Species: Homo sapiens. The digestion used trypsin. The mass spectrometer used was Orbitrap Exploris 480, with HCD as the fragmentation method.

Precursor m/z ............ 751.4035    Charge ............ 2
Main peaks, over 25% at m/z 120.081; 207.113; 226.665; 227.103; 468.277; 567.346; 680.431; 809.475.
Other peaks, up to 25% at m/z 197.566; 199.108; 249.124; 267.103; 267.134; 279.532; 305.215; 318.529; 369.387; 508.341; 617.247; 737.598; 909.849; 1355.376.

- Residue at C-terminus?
  Threonine, i.e. T.

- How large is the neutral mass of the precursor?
  Multiplying (m/z − 1.00728) by 2 gives a neutral mass of 1500.792 Da.

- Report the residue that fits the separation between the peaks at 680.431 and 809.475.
  Observed difference: 129.044. Matching residue: glutamate (E). Residue mass: 129.043.

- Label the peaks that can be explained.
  {"imm. F": 120.081, "internal-EP-CO": 199.108, "internal-EP": 227.103, "y2-H2O": 249.124, "y2": 267.134, "tag ion": 305.215, "b1": 468.277, "b2": 567.346, "b3": 680.431, "b4": 809.475}

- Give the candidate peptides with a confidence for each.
  (tmtpro)-YVLEPEISFT
Chance of being right: 99%
Not ruled out: -